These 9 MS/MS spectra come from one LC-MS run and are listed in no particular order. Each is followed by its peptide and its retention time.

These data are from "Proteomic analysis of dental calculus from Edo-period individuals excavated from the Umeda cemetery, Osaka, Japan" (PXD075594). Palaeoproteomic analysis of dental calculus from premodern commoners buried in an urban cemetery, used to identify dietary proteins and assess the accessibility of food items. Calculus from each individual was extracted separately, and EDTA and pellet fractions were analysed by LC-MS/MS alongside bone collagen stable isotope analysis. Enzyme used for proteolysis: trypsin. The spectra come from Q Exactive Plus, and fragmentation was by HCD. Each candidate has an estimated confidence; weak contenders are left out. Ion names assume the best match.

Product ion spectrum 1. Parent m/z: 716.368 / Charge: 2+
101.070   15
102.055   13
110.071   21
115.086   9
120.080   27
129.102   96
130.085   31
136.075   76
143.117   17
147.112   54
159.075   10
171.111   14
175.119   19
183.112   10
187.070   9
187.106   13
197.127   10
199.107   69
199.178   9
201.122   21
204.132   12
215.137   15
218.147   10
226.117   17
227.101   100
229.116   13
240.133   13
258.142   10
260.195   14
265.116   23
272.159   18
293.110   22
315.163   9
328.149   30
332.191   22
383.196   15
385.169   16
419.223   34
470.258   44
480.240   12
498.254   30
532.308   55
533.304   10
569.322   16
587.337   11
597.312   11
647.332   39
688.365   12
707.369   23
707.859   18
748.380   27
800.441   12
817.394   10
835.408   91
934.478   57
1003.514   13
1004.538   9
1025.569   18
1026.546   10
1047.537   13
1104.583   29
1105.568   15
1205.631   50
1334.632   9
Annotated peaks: y1+ 147.11 | y3+ 332.19 | y4+ 419.22 | y5+ 532.31 | y6+ 647.33 | y7+ 748.38 | y8+ 835.41 | y9+ 934.48 | y11+ 1104.58 | y12+ 1205.63 | b2+ 227.10 | b3+ 328.15 | b4+ 385.17 | b5+ 498.25 | y1-H2O+ 129.10 | y1-NH3+ 130.09 | y2-NH3+ 258.14 | y3-NH3+ 315.16 | y8-H2O+ 817.39 | b5-H2O+ 480.24 | a2+ 199.11 | a5+ 470.26 | parent-NH3++ 707.86 | internal GL-CO 143.12 | internal TG 159.08 | internal GL 171.11 | internal LS-H2O 183.11 | internal VS 187.11 | internal LS 201.12 | internal DL 229.12 | internal TGL 272.16 | imm(Q) 101.07 | imm(E) 102.06
Suggested sequence: PETGLVSTDLSGQK - 99%
Recorded at 55.3 min

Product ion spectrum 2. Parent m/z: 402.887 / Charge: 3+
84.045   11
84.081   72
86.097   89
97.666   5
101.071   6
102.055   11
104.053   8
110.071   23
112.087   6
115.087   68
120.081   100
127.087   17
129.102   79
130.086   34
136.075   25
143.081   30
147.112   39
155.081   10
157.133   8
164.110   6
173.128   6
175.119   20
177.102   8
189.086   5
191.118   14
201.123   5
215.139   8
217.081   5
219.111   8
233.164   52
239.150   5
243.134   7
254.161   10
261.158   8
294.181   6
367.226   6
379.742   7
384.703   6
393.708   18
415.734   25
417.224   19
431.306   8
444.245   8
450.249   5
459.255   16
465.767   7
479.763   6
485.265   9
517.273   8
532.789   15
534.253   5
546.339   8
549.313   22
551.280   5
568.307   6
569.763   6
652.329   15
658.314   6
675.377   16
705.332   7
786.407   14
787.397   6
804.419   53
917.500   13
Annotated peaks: y1+ 147.11 | y3+ 431.31 | y4+ 546.34 | y5+ 675.38 | y6+ 804.42 | y7+ 917.50 | y7++ 459.26 | y8++ 532.79 | y9++ 568.31 | b2+ 143.08 | y1-H2O+ 129.10 | y1-NH3+ 130.09 | y6-H2O+ 786.41 | y6-NH3+ 787.40 | y6-H2O++ 393.71 | y7-H2O++ 450.25 | a2+ 115.09 | internal AF-CO 191.12 | internal IE-CO 215.14 | internal AF 219.11 | internal FI-CO 233.16 | internal IE 243.13 | internal FI 261.16 | imm(E-H2O) 84.05 | imm(K-NH3) 84.08 | imm(L/I) 86.10 | imm(E) 102.06 | imm(R-NH3) 112.09 | imm(F) 120.08
Suggested sequence: AAFIEEN[Deamidated]RKK - 98%
Recorded at 19.2 min

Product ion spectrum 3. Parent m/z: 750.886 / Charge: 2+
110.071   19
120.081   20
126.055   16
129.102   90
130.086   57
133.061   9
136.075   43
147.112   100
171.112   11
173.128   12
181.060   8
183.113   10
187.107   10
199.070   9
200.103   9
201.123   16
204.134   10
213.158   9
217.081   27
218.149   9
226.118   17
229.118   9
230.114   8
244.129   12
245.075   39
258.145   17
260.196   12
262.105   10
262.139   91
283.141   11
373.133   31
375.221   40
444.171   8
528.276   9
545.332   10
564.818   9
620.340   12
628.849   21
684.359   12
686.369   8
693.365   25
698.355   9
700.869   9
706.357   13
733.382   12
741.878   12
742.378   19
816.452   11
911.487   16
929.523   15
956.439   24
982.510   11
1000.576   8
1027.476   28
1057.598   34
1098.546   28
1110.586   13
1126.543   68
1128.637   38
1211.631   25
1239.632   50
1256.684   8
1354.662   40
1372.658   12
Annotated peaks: y1+ 147.11 | y2+ 262.14 | y3+ 375.22 | y5+ 545.33 | y7+ 816.45 | y9+ 1000.58 | y10+ 1057.60 | y11+ 1128.64 | y11++ 564.82 | y12+ 1256.68 | y12++ 628.85 | y13++ 693.37 | b2+ 245.08 | b3+ 373.13 | b4+ 444.17 | b9+ 956.44 | b10+ 1027.48 | b11+ 1126.54 | b12+ 1239.63 | b13+ 1354.66 | y1-H2O+ 129.10 | y1-NH3+ 130.09 | y2-H2O+ 244.13 | y12-NH3++ 620.34 | y13-H2O++ 684.36 | a2+ 217.08 | a11+ 1098.55 | a12+ 1211.63 | parent-H2O++ 741.88 | parent-NH3++ 742.38 | internal AV 171.11 | internal QA 200.10 | internal LD-CO 201.12 | internal VL 213.16 | internal LD 229.12
Suggested sequence: N[Deamidated]EQAGAIRDAVLDK - 99%
Recorded at 57.2 min

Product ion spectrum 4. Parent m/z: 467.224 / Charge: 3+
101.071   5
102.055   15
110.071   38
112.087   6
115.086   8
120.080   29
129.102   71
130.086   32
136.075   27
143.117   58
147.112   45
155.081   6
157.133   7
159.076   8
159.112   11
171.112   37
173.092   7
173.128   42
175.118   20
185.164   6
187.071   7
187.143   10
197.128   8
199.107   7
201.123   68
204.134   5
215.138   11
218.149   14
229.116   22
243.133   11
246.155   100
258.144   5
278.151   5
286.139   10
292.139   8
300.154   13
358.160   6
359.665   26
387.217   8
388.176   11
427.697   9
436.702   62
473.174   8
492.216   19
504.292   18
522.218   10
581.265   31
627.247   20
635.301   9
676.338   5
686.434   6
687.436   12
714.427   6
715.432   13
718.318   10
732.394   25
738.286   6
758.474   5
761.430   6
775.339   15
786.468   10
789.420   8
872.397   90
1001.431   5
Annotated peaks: y1+ 175.12 | y2+ 246.16 | y5+ 581.27 | y6+ 718.32 | y6++ 359.67 | y7+ 775.34 | y7++ 388.18 | y8+ 872.40 | y8++ 436.70 | y9+ 1001.43 | b2+ 171.11 | b3+ 286.14 | y9-H2O++ 492.22 | a2+ 143.12 | a3+ 258.14 | internal PG 155.08 | internal AD-CO 159.08 | internal AD 187.07 | internal DL-CO 201.12 | internal LE-CO 215.14 | internal DL 229.12 | internal LE 243.13 | internal PGH 292.14 | internal ADL 300.15 | internal DLE 358.16 | internal HGYN[Deamidated] 473.17 | internal PGHGYN[Deamidated] 627.25 | imm(E) 102.06 | imm(H) 110.07 | imm(R-NH3) 112.09 | imm(Y) 136.08
Suggested sequence: VADLEPGHGYN[Deamidated]AR - 98%
Recorded at 37.6 min

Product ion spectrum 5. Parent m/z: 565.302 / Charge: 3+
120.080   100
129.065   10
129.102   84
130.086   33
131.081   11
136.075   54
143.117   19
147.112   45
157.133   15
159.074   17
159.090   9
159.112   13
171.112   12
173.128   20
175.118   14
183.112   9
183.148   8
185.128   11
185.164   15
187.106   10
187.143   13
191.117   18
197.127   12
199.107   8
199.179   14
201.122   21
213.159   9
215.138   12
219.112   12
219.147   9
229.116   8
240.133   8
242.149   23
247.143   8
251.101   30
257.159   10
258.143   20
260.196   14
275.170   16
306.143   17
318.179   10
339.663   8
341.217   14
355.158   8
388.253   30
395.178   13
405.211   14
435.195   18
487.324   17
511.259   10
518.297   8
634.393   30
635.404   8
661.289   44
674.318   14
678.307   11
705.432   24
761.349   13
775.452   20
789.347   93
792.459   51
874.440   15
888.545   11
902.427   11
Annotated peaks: y1+ 147.11 | y2+ 275.17 | y3+ 388.25 | y4+ 487.32 | y5+ 634.39 | y6+ 705.43 | y7+ 792.46 | b3+ 435.20 | b5+ 661.29 | b6+ 789.35 | b6++ 395.18 | b7+ 902.43 | y1-H2O+ 129.10 | y1-NH3+ 130.09 | y2-H2O+ 257.16 | y2-NH3+ 258.14 | a2+ 251.10 | a6+ 761.35 | a7+ 874.44 | internal SA-CO 131.08 | internal SA 159.07 | internal IS-CO 173.13 | internal IS-H2O 183.11 | internal VL-CO 185.16 | internal AF-CO 191.12 | internal IS 201.12 | internal VL 213.16 | internal AF 219.11 | internal FV-CO 219.15 | internal QI 242.15 | internal FV 247.14 | internal SAF 306.14 | internal AFV 318.18 | internal VLQ 341.22 | internal PQ[Deamidated]Q 355.16 | internal SAFV 405.21 | internal RPQ[Deamidated]Q 511.26 | imm(F) 120.08 | imm(Y) 136.08
Suggested sequence: DYRPQ[Deamidated]QISAFVLQK - 95%
Recorded at 93.3 min

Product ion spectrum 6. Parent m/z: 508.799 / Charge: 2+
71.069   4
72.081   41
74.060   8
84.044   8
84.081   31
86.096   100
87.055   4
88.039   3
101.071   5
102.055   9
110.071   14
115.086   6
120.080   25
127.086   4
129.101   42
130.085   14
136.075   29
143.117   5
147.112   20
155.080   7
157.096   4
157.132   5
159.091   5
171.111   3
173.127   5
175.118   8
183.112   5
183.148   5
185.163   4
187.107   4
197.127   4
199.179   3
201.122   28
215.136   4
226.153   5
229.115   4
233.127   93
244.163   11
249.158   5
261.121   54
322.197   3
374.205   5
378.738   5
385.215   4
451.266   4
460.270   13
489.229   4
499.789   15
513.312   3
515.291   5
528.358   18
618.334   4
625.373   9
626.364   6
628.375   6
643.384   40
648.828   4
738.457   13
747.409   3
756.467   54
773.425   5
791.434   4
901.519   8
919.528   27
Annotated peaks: y1+ 147.11 | y2+ 244.16 | y4+ 528.36 | y5+ 643.38 | y5++ 322.20 | y6+ 756.47 | y6++ 378.74 | y7+ 919.53 | y7++ 460.27 | b2+ 261.12 | b3+ 374.21 | b4+ 489.23 | b6+ 773.43 | y1-H2O+ 129.10 | y1-NH3+ 130.09 | y2-H2O+ 226.15 | y5-H2O+ 625.37 | y6-H2O+ 738.46 | y7-H2O+ 901.52 | y7-H2O++ 451.27 | a2+ 233.13 | parent-H2O++ 499.79 | internal LD-CO 201.12 | internal LD 229.12 | internal LDR 385.22 | internal LDRK 513.31 | imm(K-NH3) 84.08 | imm(L/I) 86.10 | imm(D) 88.04 | imm(Y) 136.08
Suggested sequence: PYLDRKPK - 99%
Recorded at 76.5 min

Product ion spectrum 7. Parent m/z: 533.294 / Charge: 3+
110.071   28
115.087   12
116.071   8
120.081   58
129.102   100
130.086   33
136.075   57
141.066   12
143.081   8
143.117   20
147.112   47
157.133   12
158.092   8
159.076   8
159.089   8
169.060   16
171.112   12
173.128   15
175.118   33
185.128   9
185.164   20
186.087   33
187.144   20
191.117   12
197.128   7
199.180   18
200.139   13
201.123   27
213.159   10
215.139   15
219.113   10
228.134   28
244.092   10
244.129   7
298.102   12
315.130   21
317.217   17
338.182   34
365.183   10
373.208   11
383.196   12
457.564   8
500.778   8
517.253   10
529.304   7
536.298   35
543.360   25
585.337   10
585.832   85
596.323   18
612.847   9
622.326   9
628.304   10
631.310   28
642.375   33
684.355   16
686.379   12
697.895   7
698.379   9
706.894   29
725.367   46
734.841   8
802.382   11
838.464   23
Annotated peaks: y1+ 175.12 | y5+ 543.36 | y9++ 500.78 | y10++ 536.30 | y11++ 585.83 | y12++ 642.38 | y13++ 706.89 | b2+ 186.09 | b3+ 315.13 | y7-NH3+ 698.38 | y13-H2O++ 697.90 | b2-NH3+ 169.06 | b3-NH3+ 298.10 | a2+ 158.09 | internal GN[Deamidated]A 244.09
Suggested sequence: ANEIVAERGN[Deamidated]AILAR - 95%
Recorded at 59.1 min

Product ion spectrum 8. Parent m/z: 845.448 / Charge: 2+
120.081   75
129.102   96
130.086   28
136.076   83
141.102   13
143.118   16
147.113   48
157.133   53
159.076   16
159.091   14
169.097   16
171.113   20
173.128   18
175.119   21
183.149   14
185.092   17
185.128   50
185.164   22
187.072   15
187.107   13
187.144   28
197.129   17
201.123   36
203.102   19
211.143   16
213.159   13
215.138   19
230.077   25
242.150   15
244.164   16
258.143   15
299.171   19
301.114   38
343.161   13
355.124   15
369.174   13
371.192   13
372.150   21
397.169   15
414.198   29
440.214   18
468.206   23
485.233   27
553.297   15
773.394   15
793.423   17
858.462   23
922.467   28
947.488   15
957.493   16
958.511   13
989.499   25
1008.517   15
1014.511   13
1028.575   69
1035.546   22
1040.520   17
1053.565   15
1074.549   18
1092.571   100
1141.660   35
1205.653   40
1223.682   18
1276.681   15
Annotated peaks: y7+ 793.42 | y8+ 922.47 | y9+ 1035.55 | y10+ 1092.57 | y11+ 1205.65 | y12+ 1276.68 | b2+ 185.13 | b3+ 299.17 | b4+ 414.20 | b5+ 485.23 | b10+ 1053.57 | b12+ 1223.68 | y2-H2O+ 201.12 | y8-CH4SO+ 858.46 | y10-CH4SO+ 1028.58 | y10-H2O+ 1074.55 | y11-CH4SO+ 1141.66 | b4-NH3+ 397.17 | b5-NH3+ 468.21 | a2+ 157.13 | internal ALG 242.15 | internal NDA 301.11 | internal LND 343.16
Suggested sequence: ALNDALGIERGLM[Oxidation]TTV - 99%
Recorded at 101.5 min

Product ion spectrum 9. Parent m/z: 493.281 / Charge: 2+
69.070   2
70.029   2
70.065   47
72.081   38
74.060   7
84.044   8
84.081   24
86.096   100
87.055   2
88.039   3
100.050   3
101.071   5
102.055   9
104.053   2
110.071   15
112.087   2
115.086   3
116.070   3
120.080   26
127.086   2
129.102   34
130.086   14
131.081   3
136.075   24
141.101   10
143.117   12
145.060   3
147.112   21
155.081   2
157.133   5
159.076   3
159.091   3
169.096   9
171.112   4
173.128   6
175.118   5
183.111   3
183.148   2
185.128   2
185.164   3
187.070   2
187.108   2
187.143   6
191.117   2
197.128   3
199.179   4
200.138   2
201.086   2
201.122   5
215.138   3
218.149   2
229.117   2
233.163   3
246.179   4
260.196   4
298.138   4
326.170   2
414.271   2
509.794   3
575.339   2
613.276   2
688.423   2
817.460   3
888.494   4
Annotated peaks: y1+ 147.11 | y2+ 260.20 | y5+ 575.34 | y6+ 688.42 | y7+ 817.46 | y8+ 888.49 | b2+ 169.10 | b3+ 298.14 | b6+ 613.28 | y1-H2O+ 129.10 | y1-NH3+ 130.09 | a2+ 141.10 | internal IS-CO 173.13 | internal IS-H2O 183.11 | internal AE 201.09 | internal IS 201.12 | internal DL 229.12 | imm(P) 70.07 | imm(E-H2O) 84.04 | imm(K-NH3) 84.08 | imm(L/I) 86.10 | imm(D) 88.04 | imm(E) 102.06
Suggested sequence: PAEISDLIK - 99%
Recorded at 75.5 min